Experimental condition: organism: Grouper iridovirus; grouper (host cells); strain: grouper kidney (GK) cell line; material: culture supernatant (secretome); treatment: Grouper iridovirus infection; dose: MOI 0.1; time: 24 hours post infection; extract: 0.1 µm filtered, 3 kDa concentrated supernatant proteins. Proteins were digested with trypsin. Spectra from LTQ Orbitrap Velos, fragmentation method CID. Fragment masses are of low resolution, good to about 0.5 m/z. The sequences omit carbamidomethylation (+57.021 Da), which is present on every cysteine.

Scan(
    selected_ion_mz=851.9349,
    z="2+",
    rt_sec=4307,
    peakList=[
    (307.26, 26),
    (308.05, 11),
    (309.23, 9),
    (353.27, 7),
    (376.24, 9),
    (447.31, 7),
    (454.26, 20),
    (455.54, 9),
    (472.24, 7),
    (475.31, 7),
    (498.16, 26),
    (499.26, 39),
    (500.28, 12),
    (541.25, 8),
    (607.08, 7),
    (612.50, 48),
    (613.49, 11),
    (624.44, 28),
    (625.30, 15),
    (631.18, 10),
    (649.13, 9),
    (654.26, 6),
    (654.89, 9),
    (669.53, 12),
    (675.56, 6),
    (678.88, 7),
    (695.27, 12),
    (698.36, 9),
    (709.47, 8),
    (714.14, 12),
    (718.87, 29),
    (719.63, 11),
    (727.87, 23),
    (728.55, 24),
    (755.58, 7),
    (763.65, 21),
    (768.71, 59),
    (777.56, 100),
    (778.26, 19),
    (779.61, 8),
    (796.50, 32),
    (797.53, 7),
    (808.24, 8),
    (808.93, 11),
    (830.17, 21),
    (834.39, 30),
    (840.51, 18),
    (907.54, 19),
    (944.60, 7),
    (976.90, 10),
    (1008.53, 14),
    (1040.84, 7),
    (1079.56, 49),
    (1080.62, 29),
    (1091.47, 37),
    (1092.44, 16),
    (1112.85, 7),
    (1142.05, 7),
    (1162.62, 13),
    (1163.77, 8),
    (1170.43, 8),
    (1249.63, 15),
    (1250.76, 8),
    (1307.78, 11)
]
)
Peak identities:
624.44,y(5)
695.27,y(6)
907.54,y(8)
1091.47,y(10)
1162.62,y(11)
1249.63,y(12)
454.26,b(4)
541.25,b(5)
612.50,b(6)
709.47,b(7)
796.50,b(8)
447.31,b(9)++
1008.53,b(10)
1079.56,b(11)
1307.78,b(13)
777.56,b(15)++
779.61,b(8)-NH3
613.49,b(6) M+1
625.30,y(5) M+1
797.53,b(8) M+1
1080.62,b(11) M+1
1092.44,y(10) M+1
1163.77,y(11) M+1
1250.76,y(12) M+1
First choice: RVVVSAPSPDAPMFVM
Confidence: very strong, 99%
Chemical formula: C76H123N19O21S2 | Calculated monoisotopic mass: 1701.8582 Da | Mass error: -1.8 ppm | Intensity explained: 48% | Residues the ladder does not order: R1-V4, P12-M13, F14-V15